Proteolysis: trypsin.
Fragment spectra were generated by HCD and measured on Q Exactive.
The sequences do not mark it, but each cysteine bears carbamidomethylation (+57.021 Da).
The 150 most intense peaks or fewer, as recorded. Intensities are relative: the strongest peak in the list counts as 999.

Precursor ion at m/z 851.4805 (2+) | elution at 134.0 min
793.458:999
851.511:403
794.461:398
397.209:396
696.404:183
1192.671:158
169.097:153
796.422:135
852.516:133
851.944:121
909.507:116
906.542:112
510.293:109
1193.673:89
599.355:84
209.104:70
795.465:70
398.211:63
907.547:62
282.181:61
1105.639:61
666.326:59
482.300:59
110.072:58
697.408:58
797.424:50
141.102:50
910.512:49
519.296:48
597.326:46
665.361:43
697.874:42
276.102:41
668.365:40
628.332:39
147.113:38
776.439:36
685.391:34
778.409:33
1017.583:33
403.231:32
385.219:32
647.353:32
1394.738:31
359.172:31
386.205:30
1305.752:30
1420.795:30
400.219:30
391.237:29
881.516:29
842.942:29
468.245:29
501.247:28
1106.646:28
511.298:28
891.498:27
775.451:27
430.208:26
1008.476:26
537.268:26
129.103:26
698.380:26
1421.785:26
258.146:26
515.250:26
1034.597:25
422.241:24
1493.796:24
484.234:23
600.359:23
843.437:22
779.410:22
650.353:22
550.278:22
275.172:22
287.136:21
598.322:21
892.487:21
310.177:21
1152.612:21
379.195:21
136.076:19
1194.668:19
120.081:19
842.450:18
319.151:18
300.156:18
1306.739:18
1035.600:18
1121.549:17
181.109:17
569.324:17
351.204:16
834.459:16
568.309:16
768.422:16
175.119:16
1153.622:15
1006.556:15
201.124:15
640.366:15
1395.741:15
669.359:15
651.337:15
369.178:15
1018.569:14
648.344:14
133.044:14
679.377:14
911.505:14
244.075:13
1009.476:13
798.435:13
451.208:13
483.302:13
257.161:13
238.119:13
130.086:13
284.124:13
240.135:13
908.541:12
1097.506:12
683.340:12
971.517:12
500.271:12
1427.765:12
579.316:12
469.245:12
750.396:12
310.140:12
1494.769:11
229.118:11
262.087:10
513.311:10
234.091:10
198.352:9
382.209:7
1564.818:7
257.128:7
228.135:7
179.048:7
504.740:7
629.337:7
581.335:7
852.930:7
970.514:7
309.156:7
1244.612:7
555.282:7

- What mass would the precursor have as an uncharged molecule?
  1700.946 Da; that is (m/z − 1.00728) times 2.

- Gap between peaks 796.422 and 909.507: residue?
  It works out to 113.085, which fits leucine or isoleucine (L/I) (residue mass 113.084).

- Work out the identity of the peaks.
  y1 +K 147.113
y2 +Q 275.172
y3 +Q 403.231
y5 +PV 599.355
y6 +P 696.404
y7 +P 793.458
y8 +L 906.542
y9 +Q 1034.597
y10 +A 1105.639
y11 +S 1192.671
y12 +I 1305.752
y13 +D 1420.795
b2 +PA 169.097
b3 +L 282.181
b4 +D 397.209
b5 +I 510.293
b6 +S 597.326
b7 +A 668.365
b8 +Q 796.422
b9 +L 909.507
b10 +P 1006.556
y1-H2O 129.103
y1-NH3 130.086
y2-H2O 257.161
y2-NH3 258.146
y3-H2O 385.219
y3-NH3 386.205
y6-NH3 679.377
y7-NH3 776.439
y9-NH3 1017.583
b4-H2O 379.195
b6-H2O 579.316
b7-H2O 650.353
b8-H2O 778.409
b9-H2O 891.498
b9-NH3 892.487
a2 141.102
a5 482.300
a7 640.366
a8 768.422
a9 881.516
int. IS 201.124
int. VQ 228.135
int. LD 229.118
int. SAQ 287.136
int. ALD 300.156
int. PPPV 391.237
int. ISAQ 400.219
int. PPVQ 422.241
int. PPPVQ 519.296
int. PPPVQQ 647.353
b4 iso1 398.211
a5 iso1 483.302
b5 iso1 511.298
y5 iso1 600.359
y6 iso1 697.408
b8-H2O iso1 779.410
y7 iso1 794.461
y7 iso2 795.465
b8 iso1 797.424
y8 iso1 907.547
b9 iso1 910.512
y9 iso1 1035.600
y10 iso1 1106.646
y11 iso1 1193.673
y11 iso2 1194.668

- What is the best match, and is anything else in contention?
  PALDISAQLPPPVQQK, very high, 99%

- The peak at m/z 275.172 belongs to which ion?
  m/z 275.172 corresponds to y2, i.e. the last 2 residues (QK), charge 1+.